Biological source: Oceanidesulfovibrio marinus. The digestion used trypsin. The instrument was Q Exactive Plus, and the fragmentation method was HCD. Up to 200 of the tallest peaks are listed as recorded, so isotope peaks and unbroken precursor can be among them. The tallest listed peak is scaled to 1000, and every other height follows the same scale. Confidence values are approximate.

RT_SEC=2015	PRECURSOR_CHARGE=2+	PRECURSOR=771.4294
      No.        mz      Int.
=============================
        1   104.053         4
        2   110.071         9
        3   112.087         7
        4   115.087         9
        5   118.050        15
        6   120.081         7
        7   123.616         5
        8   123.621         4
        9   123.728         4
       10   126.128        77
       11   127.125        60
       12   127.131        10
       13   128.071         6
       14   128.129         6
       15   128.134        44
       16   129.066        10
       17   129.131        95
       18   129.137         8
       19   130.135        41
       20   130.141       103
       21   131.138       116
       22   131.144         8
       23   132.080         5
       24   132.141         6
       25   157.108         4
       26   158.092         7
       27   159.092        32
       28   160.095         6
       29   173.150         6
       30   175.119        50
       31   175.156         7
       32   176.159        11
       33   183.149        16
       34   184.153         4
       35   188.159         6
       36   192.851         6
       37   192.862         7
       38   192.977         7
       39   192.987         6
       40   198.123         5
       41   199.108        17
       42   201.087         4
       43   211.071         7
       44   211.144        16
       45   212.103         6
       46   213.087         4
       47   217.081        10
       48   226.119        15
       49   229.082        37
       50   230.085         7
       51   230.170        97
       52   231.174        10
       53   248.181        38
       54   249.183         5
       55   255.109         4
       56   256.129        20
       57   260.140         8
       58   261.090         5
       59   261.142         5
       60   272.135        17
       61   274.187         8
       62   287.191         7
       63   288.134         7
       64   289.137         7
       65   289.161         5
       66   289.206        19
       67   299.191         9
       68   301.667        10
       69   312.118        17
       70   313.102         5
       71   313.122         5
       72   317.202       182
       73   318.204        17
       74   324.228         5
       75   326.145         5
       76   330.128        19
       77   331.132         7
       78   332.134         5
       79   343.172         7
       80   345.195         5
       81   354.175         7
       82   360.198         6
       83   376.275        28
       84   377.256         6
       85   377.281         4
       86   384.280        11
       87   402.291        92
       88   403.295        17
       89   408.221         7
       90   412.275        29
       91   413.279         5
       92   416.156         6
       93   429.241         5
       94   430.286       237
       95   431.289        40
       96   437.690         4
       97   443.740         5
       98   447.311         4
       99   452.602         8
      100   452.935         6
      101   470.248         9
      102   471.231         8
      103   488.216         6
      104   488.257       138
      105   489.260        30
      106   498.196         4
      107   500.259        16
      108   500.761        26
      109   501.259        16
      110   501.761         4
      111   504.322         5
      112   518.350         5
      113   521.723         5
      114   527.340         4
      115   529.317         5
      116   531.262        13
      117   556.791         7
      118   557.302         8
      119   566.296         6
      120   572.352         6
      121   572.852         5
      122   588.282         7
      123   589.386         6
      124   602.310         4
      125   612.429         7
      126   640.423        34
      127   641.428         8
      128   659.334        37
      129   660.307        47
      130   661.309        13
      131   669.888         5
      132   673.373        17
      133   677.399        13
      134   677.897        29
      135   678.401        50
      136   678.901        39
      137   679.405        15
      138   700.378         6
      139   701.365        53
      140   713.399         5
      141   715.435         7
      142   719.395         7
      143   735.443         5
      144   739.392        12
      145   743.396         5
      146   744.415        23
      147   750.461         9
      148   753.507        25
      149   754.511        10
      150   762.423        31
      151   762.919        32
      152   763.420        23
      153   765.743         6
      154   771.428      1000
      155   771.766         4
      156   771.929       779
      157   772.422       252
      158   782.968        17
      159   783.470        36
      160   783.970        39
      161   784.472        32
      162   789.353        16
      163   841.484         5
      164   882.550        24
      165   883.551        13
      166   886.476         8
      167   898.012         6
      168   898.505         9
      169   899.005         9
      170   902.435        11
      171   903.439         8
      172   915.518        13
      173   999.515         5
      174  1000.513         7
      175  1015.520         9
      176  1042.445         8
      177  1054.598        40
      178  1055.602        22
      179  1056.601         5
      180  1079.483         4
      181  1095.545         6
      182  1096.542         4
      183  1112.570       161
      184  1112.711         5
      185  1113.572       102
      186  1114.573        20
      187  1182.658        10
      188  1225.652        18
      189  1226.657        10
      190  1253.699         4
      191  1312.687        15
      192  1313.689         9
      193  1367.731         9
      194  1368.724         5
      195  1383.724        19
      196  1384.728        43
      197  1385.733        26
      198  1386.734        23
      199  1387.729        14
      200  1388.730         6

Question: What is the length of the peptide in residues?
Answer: 12 residues long.

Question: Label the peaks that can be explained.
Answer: 175.119 = y1; 289.161 = y2; 360.198 = y3; 488.257 = y4; 660.307 = y6; 789.353 = y7; 902.435 = y8; 1015.520 = y9; 1112.570 = y10; 556.791 = y10(2+); 1225.652 = y11; 317.202 = b1; 430.286 = b2; 527.340 = b3; 640.423 = b4; 753.507 = b5; 882.550 = b6; 1054.598 = b8; 1182.658 = b9; 1253.699 = b10; 1367.731 = b11; 157.108 = y1-18; 158.092 = y1-17; 272.135 = y2-17; 343.172 = y3-17; 470.248 = y4-18; 471.231 = y4-17; 1095.545 = y10-17; 412.275 = b2-18; 289.206 = a1; 402.291 = a2; 612.429 = a4; 762.423 = prec-18(2+); 762.919 = prec-17(2+); 771.428 = prec(2+); 183.149 = IP-28 internal; 211.144 = IP internal; 324.228 = IPI internal; 112.087 = immonium R-17; 230.170 = whole tag; 126.128 = reporter ion; 127.125 = reporter ion; 127.131 = reporter ion; 128.129 = reporter ion; 128.134 = reporter ion; 129.131 = reporter ion; 129.137 = reporter ion; 130.135 = reporter ion; 130.141 = reporter ion; 131.138 = reporter ion; 131.144 = reporter ion; 132.141 = reporter ion M+1; 184.153 = IP-28 internal M+1; 231.174 = whole tag M+1; 318.204 = b1 M+1; 403.295 = a2 M+1; 413.279 = b2-18 M+1; 431.289 = b2 M+1; 489.260 = y4 M+1; 641.428 = b4 M+1; 661.309 = y6 M+1; 754.511 = b5 M+1; 763.420 = prec-17(2+) M+1; 771.929 = prec(2+) M+1; 883.551 = b6 M+1; 903.439 = y8 M+1; 1055.602 = b8 M+1; 1056.601 = b8 M+2; 1096.542 = y10-17 M+1; 1113.572 = y10 M+1; 1114.573 = y10 M+2; 1226.657 = y11 M+1; 1368.724 = b11 M+1

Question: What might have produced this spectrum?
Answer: (tmt)-SIPIIEGDQANR
Conf.: 99%